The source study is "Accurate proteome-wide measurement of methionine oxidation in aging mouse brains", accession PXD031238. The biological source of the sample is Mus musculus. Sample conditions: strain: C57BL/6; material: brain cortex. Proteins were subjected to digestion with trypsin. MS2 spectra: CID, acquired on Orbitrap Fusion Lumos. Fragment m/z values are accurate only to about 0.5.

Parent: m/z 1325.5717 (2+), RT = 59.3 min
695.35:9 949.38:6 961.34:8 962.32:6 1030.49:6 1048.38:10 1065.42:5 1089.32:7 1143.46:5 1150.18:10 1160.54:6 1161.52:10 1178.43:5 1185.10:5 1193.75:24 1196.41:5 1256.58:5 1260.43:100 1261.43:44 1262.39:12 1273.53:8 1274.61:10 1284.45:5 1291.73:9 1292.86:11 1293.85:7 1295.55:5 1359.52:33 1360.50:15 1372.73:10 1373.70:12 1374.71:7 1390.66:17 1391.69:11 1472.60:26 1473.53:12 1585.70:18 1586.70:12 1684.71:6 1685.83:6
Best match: TYSWDNAQVLLVGNKC(+47.98)DM(+15.99)EDER
Conf.: fairly high
PTMs: trioxidation on C16 and oxidation on M18; Monoisotopic mass: 2649.1323 Da; Precursor mass error: -1.3 ppm; Bonds covered: 10 of 21; Taxon: Mus musculus; Precursor neutral mass: 2649.129 Da; Residues the ladder does not order: T1-Y2, W4-Q8, G13-N14, C16-D17, M18-R22
Explained peaks: 695.35 (y5) | 961.34 (y7 +C(+47.98)D) | 1089.32 (y8 +K) | 1260.43 (y10 +GN) | 1359.52 (y11 +V) | 1472.60 (y12 +L) | 1585.70 (y13 +L) | 1684.71 (y14 +V) | 1150.18 (y19++) | 1193.75 (y20++ +S) | 1065.42 (b9) | 1178.43 (b10 +L) | 1291.73 (b11 +L) | 1390.66 (b12 +V) | 949.38 (b8-NH3) | 1048.38 (b9-NH3) | 1160.54 (b10-H2O) | 1161.52 (b10-NH3) | 1273.53 (b11-H2O) | 1274.61 (b11-NH3) | 1372.73 (b12-H2O) | 1373.70 (b12-NH3) | 962.32 (y7 iso1) | 1261.43 (y10 iso1) | 1360.50 (y11 iso1) | 1374.71 (b12-NH3 iso1) | 1391.69 (b12 iso1) | 1473.53 (y12 iso1) | 1586.70 (y13 iso1) | 1685.83 (y14 iso1)